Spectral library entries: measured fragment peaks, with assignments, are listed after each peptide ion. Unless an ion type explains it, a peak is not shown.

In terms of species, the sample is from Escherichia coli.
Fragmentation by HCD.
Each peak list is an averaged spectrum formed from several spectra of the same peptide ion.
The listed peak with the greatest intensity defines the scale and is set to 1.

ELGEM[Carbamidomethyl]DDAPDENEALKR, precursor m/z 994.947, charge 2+
BEGIN PEAKS
175.118 : 0.25 y1
215.139 : 0.12 a2
225.122 : 0.04 b2-18
243.133 : 0.04 b2
300.154 : 0.03 b3
303.213 : 0.08 y2
411.186 : 0.03 b4-18
416.301 : 0.04 y3
429.198 : 0.01 b4
487.333 : 0.10 y4
536.271 : 0.05 y9^2
571.795 : 0.05 y10^2
616.379 : 0.05 y5
629.308 : 0.03 y11^2
686.818 : 0.01 y12^2
730.420 : 0.09 y6
859.462 : 0.17 y7
974.486 : 0.07 y8
1053.526 : 0.04 y9-18
1054.514 : 0.05 y9-17
1071.541 : 1.00 y9
1124.566 : 0.01 y10-18
1125.544 : 0.04 y10-17
1142.578 : 0.88 y10
1239.596 : 0.03 y11-18
1240.581 : 0.05 y11-17
1257.607 : 0.23 y11
1354.625 : 0.03 y12-18
1355.614 : 0.04 y12-17
1372.637 : 0.07 y12
END PEAKS
Confidence in the match: 99%